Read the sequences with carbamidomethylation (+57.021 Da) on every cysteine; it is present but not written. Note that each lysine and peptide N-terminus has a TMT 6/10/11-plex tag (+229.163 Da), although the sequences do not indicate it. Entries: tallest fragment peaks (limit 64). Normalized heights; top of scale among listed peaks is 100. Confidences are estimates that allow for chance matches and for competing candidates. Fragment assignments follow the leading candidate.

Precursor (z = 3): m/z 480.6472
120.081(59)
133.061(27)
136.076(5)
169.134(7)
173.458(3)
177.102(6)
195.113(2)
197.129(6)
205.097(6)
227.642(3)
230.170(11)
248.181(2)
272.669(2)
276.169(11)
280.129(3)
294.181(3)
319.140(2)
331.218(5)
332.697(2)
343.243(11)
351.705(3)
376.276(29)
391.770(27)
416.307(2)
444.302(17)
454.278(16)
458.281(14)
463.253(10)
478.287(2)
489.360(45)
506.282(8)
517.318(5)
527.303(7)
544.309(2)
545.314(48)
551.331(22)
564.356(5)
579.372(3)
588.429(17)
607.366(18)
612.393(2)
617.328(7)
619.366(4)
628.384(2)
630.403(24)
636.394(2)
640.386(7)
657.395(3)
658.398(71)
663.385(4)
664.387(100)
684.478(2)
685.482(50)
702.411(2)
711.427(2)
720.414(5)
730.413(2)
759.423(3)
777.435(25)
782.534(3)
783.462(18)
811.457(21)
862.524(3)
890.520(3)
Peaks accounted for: y1 at 376.276; y2 at 489.360; y3 at 588.429; y4 at 685.482; y4++ at 343.243; y5 at 782.534; y5++ at 391.770; b2 at 458.281; b3 at 545.314; b4 at 658.398; b3-H2O at 527.303; b4-H2O at 640.386; a3 at 517.318; a4 at 630.403; int PPV at 294.181; tag ion at 230.170
Putative peptide: LDSLPPVIK, 99%
Mass error: +2.3 ppm
Share of listed intensity explained: 44%
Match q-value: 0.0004
Species: Homo sapiens
Neutral mass: 1438.920 Da

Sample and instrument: Biological source: Homo sapiens. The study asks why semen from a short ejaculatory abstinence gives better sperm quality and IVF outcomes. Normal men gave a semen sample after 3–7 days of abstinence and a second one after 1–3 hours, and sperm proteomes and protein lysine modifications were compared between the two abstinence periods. Experimental condition: material: sperm from semen; clinical group: normal. Enzyme used for proteolysis: trypsin. MS/MS on Orbitrap Fusion, fragmentation by HCD.